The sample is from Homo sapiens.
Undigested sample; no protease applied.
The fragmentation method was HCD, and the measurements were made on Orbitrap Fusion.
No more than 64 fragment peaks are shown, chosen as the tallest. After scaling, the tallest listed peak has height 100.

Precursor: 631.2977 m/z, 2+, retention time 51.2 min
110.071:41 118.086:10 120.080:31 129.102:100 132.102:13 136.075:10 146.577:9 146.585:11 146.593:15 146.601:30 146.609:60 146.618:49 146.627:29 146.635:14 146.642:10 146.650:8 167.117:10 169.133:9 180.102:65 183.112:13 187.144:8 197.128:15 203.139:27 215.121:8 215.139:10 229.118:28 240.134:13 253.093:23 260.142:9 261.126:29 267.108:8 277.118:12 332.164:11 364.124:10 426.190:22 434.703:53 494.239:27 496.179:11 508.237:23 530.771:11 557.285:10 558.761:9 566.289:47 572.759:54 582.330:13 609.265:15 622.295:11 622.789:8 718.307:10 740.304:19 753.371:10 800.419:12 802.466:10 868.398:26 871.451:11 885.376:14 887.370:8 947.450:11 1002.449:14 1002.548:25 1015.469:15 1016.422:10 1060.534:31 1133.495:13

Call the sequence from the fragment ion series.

A precursor at m/z 631.2977 with charge 2+ means a neutral mass of 1260.581 Da.

y series, C-terminal end first, starting from the mass of water plus a proton (19.018):
y1 118.086: +99.068 = V
y ion 1002.449: +884.363 = a gap, left open
y ion 1133.495: +131.046 = M
Final y -> MH+: 128.09 = K

Stepping through the b ions from the N-terminus, beginning from a proton (1.007):
b2 260.142: +259.135 = a mass that would fit K + M
b ion 753.371: +493.229 = a gap, left open
b ion 868.398: +115.027 = D
b ion 1015.469: +147.071 = F
Interval from the last b ion to the full peptide (MH+ less H2O): 228.11 = a mass that would fit D + L/I, or E + V, or M + P

From b 1015.469, y 118.086 and the neutral mass: 129.04 = E

From these steps alone: KM(493.229 Da)DFEV.

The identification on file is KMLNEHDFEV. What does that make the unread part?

493.229 Da is LNEH, whose residues add up to 493.228.
Peptide mass: 1260.581 Da (calculated).

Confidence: 99%
Annotation:
118.086	y1
1002.449	y8
1133.495	y9
260.142	b2
753.371	b6
868.398	b7
434.703	b7²⁺
1015.469	b8
508.237	b8²⁺
572.759	b9²⁺
229.118	y2-H2O
426.190	b7-NH3²⁺
622.295	parent-H2O²⁺
622.789	parent-NH3²⁺
494.239	int(LNEH)
496.179	int(NEHD)
110.071	H immonium
120.080	F immonium
Apparently also in the isolation window: LM(ox)AEQEKTLAL (2+), giving y1 132.102, y2 203.139, b2 261.126, b3 332.164, b6 718.307, y7 802.466, b8 947.450, y9 1002.548, b9 1060.534